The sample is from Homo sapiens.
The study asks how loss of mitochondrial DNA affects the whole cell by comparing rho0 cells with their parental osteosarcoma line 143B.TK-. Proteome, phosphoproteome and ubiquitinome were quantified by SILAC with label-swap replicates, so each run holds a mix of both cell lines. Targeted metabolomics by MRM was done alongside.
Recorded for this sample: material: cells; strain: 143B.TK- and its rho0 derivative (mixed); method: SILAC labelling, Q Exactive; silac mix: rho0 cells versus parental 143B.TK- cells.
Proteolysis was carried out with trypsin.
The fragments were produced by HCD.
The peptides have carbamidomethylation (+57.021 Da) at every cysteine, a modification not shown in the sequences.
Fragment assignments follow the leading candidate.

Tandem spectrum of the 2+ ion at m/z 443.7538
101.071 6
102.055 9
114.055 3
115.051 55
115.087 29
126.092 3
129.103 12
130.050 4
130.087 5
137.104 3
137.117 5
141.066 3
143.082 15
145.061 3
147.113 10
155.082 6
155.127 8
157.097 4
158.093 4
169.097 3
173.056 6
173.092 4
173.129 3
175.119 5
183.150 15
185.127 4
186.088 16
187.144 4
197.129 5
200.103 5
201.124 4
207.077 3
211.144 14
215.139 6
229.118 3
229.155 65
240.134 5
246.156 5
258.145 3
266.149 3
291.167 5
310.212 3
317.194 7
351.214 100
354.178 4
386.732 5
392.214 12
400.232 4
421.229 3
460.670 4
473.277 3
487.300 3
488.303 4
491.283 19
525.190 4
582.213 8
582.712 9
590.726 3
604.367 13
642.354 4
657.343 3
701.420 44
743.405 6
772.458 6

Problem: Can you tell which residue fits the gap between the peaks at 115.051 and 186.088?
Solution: The distance between the peaks is 71.037, which fits the residue mass of alanine (A), 71.037.

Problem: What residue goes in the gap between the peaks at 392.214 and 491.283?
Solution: The distance between the peaks is 99.069, which fits the residue mass of valine (V), 99.068.

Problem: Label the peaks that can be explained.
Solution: 147.113 is y1, 291.167 is y3, 392.214 is y4, 491.283 is y5, 604.367 is y6, 701.420 is y7, 351.214 is y7++, 772.458 is y8, 386.732 is y8++, 115.051 is b1, 186.088 is b2, 129.103 is y1-H2O, 130.087 is y1-NH3, 473.277 is y5-H2O, 158.093 is a2, 145.061 is int SG, 169.097 is int AP, 173.129 is int VT-CO, 183.150 is int PL-CO, 201.124 is int VT, 211.144 is int PL, 310.212 is int PLV

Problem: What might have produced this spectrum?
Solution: [Carbamyl]-AAPLVTSGK (confidence 99%)